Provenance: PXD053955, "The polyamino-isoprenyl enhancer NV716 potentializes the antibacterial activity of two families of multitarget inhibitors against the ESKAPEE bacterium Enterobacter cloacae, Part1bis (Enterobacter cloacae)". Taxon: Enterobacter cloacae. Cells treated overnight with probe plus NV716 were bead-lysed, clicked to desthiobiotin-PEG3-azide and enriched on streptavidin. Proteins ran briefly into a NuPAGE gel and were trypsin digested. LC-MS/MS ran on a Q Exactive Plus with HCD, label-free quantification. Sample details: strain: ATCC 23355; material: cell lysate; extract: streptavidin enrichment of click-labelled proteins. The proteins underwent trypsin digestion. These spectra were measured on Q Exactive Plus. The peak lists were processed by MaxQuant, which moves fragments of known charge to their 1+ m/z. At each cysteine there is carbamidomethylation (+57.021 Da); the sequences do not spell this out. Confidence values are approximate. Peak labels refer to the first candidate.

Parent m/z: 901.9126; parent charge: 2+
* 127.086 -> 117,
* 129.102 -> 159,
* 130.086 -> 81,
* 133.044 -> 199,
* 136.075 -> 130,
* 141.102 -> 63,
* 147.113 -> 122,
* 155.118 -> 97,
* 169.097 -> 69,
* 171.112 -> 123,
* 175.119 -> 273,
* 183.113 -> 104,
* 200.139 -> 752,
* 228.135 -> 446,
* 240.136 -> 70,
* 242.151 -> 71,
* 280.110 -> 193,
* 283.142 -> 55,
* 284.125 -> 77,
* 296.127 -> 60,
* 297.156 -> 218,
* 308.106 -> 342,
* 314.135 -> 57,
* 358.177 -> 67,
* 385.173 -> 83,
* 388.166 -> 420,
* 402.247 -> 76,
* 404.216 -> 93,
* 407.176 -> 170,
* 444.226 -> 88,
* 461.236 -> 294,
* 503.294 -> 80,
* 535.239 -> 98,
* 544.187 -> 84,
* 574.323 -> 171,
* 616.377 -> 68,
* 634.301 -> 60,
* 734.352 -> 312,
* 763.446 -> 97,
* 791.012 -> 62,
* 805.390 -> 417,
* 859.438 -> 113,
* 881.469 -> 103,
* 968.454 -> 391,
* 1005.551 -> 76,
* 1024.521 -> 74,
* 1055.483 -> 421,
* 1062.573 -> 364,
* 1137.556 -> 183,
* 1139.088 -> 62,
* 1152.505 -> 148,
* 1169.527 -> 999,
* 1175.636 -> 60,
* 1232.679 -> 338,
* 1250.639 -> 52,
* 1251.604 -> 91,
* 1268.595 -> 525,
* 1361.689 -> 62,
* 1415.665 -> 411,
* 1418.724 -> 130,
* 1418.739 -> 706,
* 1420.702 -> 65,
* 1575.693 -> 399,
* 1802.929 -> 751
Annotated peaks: 147.11: y_1; 404.22: y_4; 461.24: y_5; 574.32: y_6; 734.35: y_7; 805.39: y_8; 968.45: y_9; 1055.48: y_10; 1169.53: y_11; 1268.60: y_12; 1415.67: y_13; 1575.69: y_14; 228.14: b_2; 388.17: b_3; 535.24: b_4; 634.30: b_5; 129.10: y_1-H2O; 130.09: y_1-NH3; 1152.51: y_11-NH3; 200.14: a_2; 171.11: int. LG; 280.11: int. CF-CO; 308.11: int. CF; 407.18: int. CFV; 133.04: imm. C(cam); 136.08: imm. Y
Candidates:
1. NICFVNSYACLGGAEK [99%]
Modifications: only the fixed ones
Molecular formula: C77H119N21O25S2
Calculated monoisotopic mass: 1801.8127 Da
Bond coverage: 12 of 15
From protein: Glycosyltransferase family 4 protein (HWQ14_12965, A0A7H8UG08)
Position in protein: 3-18
Species: Enterobacter cloacae